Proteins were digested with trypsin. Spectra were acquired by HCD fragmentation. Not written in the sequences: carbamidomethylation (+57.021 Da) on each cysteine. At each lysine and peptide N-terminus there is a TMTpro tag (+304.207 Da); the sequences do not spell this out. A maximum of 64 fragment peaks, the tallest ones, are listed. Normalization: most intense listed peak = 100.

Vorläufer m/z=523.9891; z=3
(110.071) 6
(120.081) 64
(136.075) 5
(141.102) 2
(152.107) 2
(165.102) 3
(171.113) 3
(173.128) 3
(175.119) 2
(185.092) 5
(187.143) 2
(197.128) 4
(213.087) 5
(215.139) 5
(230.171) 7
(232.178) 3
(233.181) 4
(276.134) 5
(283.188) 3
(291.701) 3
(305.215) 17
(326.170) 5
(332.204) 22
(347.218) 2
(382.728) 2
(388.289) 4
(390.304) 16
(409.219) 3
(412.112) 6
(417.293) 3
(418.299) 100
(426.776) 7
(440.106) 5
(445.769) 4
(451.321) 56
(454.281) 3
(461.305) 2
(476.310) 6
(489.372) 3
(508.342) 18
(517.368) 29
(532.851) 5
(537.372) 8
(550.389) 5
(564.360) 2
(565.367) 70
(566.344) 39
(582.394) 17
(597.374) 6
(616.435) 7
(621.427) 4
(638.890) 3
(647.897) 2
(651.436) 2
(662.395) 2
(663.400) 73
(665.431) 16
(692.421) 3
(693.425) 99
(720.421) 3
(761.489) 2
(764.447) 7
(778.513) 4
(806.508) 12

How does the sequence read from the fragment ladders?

Precursor: m/z 523.9891; charge: 3+; neutral mass: 1568.945 Da.

y series (read from the C-terminus; start 19.018, water plus a proton):
y1 451.321: +432.303 = K(+304.21)
y2 566.344: +115.023 = D
y3 663.400: +97.056 = P
y4 764.447: +101.047 = T
Intact peptide (MH+) less the final y ion: 805.51 = an unresolved gap

The b ions, taken from the N-terminus, build up from a proton (1.007):
b1 418.299: +417.292 = L/I with the terminal +304.21
b2 565.367: +147.068 = F
b3 693.425: +128.058 = Q
b4 806.508: +113.083 = L/I

Match = LFQITPDK, mass (calc.) = 1568.942 Da. The steps do not tell L from I, so the letters chosen there are not shown by the ladders.

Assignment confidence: high, 99%
Ions assigned: 418.299 b1 | 693.425 b3 | 663.400 y3 | 565.367 b2 | 120.081 Imm-F | 451.321 y1 | 566.344 y2 | 332.204 y3++ | 305.215 tag ion | 665.431 a3 | 390.304 a1 | 806.508 b4 | 537.372 a2 | 764.447 y4 | 276.134 int(FQ) | 215.139 int(IT) | 185.092 int(PD-CO) | 213.087 int(PD) | 778.513 a4 | 197.128 int(IT-H2O) | 187.143 int(IT-CO) | 382.728 y4++